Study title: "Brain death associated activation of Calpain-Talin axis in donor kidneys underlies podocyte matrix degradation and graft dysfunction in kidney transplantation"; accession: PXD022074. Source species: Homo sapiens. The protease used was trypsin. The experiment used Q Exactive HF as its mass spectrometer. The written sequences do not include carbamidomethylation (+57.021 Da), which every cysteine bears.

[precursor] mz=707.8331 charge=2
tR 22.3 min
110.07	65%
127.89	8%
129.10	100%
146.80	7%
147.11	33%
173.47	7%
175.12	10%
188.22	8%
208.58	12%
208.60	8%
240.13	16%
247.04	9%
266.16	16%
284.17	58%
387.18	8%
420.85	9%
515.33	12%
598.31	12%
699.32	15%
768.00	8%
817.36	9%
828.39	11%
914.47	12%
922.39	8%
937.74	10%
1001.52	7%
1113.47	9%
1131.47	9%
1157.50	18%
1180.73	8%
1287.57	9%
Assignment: KEEEATEWQHK
ID confidence: high
Modified residues: none; Explained intensity: 70%; Taxon: Homo sapiens; Order not fixed by the main ion series: K1-E2, E4-A5, T6-E7, W8-Q9
Assigned peaks: 110.07 = imm. H, 129.10 = y1-H2O, 147.11 = y1, 240.13 = b2-H2O, 266.16 = y2-H2O, 284.17 = y2, 387.18 = b3, 598.31 = y4, 699.32 = parent-NH3²⁺, 817.36 = b7, 828.39 = y6, 1113.47 = b9-H2O, 1157.50 = y9